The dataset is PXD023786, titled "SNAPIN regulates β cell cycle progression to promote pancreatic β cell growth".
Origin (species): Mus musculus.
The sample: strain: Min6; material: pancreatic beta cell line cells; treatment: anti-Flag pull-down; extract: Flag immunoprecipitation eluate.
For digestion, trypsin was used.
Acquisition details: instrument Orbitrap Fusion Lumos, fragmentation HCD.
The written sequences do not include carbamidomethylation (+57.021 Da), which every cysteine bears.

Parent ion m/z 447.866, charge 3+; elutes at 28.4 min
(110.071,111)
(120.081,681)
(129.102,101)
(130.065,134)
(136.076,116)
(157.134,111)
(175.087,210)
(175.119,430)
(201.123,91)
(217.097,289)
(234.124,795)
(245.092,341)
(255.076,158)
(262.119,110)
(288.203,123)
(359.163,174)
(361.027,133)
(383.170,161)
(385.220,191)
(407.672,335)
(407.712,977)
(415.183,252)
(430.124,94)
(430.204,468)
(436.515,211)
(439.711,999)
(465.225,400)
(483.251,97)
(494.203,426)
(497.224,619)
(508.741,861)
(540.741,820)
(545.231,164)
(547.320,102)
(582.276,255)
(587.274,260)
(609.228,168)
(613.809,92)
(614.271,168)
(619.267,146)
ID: NFSDLRN(deam)GM(ox)DR, probability 0.99
Modifications: deamidation on N7 and oxidation on M9; Elemental formula: C53H84N18O21S; Theoretical neutral mass: 1340.5779 Da; Bonds covered: 8 of 10; Protein match: Protein phosphatase 1B (Ppm1b, P36993); Residues: 119-129; Protein's organism: Mus musculus; Stretches of unproven order: G8-D10
Fragment matches:
m/z 120.081: Imm-F
m/z 175.119: y1
m/z 234.124: a2
m/z 245.092: b2-NH3
m/z 262.119: b2
m/z 383.170: y6++
m/z 385.220: internal-DLR
m/z 407.712: y7-CH4SO++
m/z 430.204: y4-CH4SO
m/z 439.711: y7++
m/z 465.225: y8-CH4SO++
m/z 494.203: y4
m/z 497.224: y8++
m/z 508.741: y9-CH4SO++
m/z 540.741: y9++
m/z 545.231: y5-CH4SO
m/z 582.276: y10-CH4SO++
m/z 609.228: y5
m/z 614.271: y10++